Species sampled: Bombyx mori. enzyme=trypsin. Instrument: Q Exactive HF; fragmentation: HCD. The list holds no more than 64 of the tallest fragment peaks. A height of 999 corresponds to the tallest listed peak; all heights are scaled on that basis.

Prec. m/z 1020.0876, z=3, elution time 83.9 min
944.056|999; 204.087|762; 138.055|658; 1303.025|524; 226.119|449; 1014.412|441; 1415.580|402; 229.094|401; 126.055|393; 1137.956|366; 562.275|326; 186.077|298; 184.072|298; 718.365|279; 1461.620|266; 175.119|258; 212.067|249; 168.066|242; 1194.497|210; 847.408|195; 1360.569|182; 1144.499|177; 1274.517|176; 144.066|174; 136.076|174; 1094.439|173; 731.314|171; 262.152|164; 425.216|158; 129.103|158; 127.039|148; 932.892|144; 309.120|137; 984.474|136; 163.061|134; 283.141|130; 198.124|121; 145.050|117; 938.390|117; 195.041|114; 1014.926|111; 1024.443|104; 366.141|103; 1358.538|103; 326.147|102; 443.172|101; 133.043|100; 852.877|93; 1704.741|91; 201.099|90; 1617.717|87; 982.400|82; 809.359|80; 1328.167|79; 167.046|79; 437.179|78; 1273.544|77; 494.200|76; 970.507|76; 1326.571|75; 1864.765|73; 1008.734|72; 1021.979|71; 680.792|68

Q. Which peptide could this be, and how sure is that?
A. NNPQGC(+57.02)LSC(+57.02)YC(+57.02)SGVTSEC(+57.02)HEGVHYSR, 99%

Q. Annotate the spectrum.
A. y1 (175.119), y2 (262.152), y3 (425.216), y4 (562.275), y6 (718.365), y7 (847.408), y8 (984.474), y9 (1144.499), y10 (1273.544), y11 (1360.569), y11++ (680.792), y12 (1461.620), y12++ (731.314), y14 (1617.717), y14++ (809.359), y15 (1704.741), y15++ (852.877), y16 (1864.765), y16++ (932.892), y18++ (1094.439), y19++ (1137.956), y20++ (1194.497), y21++ (1274.517), y22++ (1303.025), y24++ (1415.580), y24+++ (944.056), b2 (229.094), b3 (326.147), y23-NH3++ (1358.538), b2-NH3 (212.067), b3-NH3 (309.120), b4-NH3 (437.179), b5-NH3 (494.200), a2 (201.099), PQ-CO internal (198.124), PQ internal (226.119), PQG internal (283.141), PQGC(+57.02) internal (443.172), immonium C(cam) (133.043), immonium Y (136.076)